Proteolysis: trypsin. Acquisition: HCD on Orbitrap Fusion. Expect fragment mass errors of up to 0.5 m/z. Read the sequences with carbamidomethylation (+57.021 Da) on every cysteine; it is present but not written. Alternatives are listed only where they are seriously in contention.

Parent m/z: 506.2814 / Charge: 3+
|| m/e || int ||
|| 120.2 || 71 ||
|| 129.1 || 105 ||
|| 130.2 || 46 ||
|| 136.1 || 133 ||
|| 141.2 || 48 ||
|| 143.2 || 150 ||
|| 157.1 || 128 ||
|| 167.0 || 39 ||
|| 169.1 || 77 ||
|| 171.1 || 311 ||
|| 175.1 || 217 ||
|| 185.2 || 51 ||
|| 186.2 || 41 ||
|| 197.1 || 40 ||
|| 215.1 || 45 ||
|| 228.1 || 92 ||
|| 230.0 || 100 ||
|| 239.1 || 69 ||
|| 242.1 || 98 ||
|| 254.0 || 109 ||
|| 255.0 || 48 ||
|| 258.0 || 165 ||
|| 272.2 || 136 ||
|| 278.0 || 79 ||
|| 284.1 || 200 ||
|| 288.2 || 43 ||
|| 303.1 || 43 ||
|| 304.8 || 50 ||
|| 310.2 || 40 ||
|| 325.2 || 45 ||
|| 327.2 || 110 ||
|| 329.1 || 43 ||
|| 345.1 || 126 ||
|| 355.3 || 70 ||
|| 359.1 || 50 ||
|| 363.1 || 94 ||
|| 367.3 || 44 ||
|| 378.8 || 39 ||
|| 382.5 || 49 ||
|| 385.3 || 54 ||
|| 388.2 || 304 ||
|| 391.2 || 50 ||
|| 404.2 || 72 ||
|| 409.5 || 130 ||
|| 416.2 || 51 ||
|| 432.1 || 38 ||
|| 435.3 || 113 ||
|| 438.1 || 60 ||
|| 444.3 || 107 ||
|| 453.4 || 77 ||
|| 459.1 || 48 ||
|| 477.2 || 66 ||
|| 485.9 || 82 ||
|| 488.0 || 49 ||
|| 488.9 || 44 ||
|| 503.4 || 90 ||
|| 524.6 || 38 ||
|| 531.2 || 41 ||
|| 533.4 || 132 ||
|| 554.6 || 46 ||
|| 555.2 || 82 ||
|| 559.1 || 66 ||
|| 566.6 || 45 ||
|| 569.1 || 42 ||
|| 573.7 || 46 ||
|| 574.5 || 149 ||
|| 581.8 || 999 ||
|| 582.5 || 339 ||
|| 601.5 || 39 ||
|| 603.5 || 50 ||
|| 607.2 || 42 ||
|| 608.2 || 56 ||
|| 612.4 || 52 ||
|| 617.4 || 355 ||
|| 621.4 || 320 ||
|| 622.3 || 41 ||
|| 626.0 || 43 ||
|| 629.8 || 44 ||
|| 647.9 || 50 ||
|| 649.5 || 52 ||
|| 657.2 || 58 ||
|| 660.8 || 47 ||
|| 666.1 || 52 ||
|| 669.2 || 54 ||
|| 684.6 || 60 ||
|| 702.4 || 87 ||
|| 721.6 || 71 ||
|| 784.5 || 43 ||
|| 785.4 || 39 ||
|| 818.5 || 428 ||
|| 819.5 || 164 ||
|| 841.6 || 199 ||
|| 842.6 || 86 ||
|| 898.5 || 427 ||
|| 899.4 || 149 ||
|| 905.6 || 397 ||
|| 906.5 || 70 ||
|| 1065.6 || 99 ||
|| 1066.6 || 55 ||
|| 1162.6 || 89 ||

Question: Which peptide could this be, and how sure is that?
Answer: IGLAPCSPFAVTKR [confident]

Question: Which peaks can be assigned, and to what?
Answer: 120.2 [imm(F)], 157.1 [y1-18], 171.1 [b2], 175.1 [y1], 284.1 [b3], 303.1 [y2], 327.2 [a4], 355.3 [b4], 388.2 [y10^3], 404.2 [y3], 453.4 [y8^2], 503.4 [y4], 533.4 [y9^2], 581.8 [y10^2], 612.4 [b6], 617.4 [y11^2], 702.4 [y13^2], 818.5 [y7], 819.5 [y7 13C], 905.6 [y8], 906.5 [y8 13C], 1065.6 [y9], 1066.6 [y9 13C], 1162.6 [y10]